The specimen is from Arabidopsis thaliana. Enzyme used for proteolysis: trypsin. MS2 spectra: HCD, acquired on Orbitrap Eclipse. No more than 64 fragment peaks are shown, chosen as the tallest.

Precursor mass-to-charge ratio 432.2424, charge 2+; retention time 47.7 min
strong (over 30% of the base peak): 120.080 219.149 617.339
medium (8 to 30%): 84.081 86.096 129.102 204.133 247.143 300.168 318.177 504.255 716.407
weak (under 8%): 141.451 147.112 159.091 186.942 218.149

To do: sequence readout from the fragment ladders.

In neutral form, the 2+ precursor at m/z 432.2424 has a mass of 862.470 Da.

y fragments, read from the C-terminus, starting with one water and one proton (19.018):
y1 147.112: +128.094 = K
y2 204.133: +57.021 = G
y3 318.177: +114.044 = N
y4 504.255: +186.078 = W
y5 617.339: +113.084 = L/I
y6 716.407: +99.068 = V
Beyond the last y ion, up to the whole peptide (MH+): 147.07 = F

FVLWNGK is the matched peptide, and its calculated mass is 862.470 Da. Note that the steps do not separate L from I.

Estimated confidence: 99%
Fragment annotation: 84.081 is imm K-17, 86.096 is imm L/I, 120.080 is imm F, 129.102 is y1-18, 147.112 is y1, 159.091 is imm W, 204.133 is y2, 219.149 is a2, 247.143 is b2, 300.168 is y3-18, 318.177 is y3, 504.255 is y4, 617.339 is y5, 716.407 is y6